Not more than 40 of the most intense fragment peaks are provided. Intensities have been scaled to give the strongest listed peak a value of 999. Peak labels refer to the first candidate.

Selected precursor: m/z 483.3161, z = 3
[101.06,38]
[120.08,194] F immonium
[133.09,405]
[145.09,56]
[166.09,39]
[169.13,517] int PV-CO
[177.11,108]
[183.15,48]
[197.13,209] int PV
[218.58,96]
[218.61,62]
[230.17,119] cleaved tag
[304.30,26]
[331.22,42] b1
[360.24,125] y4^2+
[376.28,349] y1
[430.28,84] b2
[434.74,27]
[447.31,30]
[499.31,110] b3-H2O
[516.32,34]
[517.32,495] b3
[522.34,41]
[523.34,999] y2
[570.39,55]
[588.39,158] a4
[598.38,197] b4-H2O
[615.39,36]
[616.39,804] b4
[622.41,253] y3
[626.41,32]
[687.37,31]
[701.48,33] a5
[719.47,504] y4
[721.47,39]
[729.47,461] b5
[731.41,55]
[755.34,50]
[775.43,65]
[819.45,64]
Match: (tmt)-TVSVLPVFK(tmt) (prob. 0.99)
PTMs: a TMT 6/10/11-plex tag on the N-terminus and a TMT 6/10/11-plex tag on K9
Monoisotopic mass: 1446.9216 Da
Mass error: +3.4 ppm
Share of listed intensity explained: 80%
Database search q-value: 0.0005
Protein: NHL repeat containing 2 (Nhlrc2, A0ABK0M4I3)
Position in protein: 564-572
Organism: Rattus norvegicus
Measured neutral mass: 1446.926 Da
Stretches of unproven order: none

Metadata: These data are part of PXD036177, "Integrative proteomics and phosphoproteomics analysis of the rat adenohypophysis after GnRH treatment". Species sampled: Rattus norvegicus. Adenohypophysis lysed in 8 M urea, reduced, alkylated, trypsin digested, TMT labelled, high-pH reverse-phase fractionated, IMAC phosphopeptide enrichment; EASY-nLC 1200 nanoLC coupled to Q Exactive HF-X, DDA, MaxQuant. Conditions of this sample: material: adenohypophysis; multiplexed conditions: negative control and GnRH (gonadorelin) treated. The protein sample was treated with trypsin for digestion. Method used for fragmentation: HCD.